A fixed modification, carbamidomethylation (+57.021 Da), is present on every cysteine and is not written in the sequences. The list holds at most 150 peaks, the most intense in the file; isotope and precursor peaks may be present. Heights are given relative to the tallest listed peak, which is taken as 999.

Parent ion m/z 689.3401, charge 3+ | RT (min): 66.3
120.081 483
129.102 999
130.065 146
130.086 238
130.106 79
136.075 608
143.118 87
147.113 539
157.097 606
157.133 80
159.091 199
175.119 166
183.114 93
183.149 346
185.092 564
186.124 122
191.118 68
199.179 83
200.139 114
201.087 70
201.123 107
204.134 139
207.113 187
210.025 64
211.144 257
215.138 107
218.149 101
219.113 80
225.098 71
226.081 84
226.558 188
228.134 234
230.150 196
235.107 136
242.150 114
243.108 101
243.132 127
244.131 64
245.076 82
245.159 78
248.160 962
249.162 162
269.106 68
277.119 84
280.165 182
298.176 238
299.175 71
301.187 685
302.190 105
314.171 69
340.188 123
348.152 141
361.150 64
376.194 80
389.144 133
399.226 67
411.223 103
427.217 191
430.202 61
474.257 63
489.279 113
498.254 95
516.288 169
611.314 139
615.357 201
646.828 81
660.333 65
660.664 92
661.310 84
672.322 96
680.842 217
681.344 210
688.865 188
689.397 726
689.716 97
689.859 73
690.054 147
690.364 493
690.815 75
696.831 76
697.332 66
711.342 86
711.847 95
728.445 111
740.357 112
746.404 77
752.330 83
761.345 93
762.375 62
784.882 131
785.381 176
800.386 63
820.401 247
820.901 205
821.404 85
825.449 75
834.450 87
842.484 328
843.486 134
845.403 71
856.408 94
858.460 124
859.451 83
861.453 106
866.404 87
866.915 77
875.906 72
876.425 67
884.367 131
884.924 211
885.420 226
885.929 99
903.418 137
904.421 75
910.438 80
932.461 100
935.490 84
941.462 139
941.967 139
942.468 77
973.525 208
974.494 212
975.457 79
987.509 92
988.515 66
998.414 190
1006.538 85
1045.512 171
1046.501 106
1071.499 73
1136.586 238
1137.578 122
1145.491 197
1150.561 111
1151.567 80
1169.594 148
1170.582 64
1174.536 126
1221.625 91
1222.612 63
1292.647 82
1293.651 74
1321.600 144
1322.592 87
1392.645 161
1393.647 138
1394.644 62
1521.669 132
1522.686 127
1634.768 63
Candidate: SPLEAFEAAYEH(ox)EKSITK (0.70)
Identified fragments: 129.102 y1-H2O+, 248.160 y2+, 136.075 Imm-Y, 157.097 a2+, 185.092 b2+, 147.113 y1+, 120.081 Imm-F, 820.401 y14++, 130.086 y1-NH3+, 298.176 b3+, 885.420 y15++ isotope, 884.924 y15++, 820.901 y14++ isotope, 230.150 y2-H2O+, 427.217 b4+, 280.165 b3-H2O+, 785.381 y13++ isotope, 249.162 y2+ isotope, 348.152 EAF internal, 611.314 y10++, 941.462 y16++, 941.967 y16++ isotope, 784.882 y13++, 858.460 y7+, 340.188 PLE internal, 1150.561 y9+, 411.223 PLEA internal, 932.461 y16-H2O++, 498.254 b5+, 711.847 y12++ isotope, 987.509 y8+, 660.664 y17+++ isotope, 1221.625 y10+, 711.342 y12++, 821.404 y14++ 2nd isotope, 1292.647 y11+, 646.828 y11++, 1151.567 y9+ isotope, 130.106 y1-H2O+ isotope, 942.468 y16++ 2nd isotope, 1293.651 y11+ isotope, 875.906 y15-H2O++, 845.403 b8+, 314.171 LEA internal, 399.226 a4+, 988.515 y8+ isotope, 660.333 y17+++

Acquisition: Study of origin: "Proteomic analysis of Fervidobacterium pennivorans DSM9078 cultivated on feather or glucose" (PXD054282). The sample comes from Fervidobacterium pennivorans DSM 9078. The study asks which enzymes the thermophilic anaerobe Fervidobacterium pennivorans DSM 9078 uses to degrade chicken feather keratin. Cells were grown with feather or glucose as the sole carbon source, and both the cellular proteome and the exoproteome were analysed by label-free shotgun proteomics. Sample details: strain: DSM 9078; genome: CP003260. Digestion: trypsin. Spectrometer: Orbitrap Exploris 480.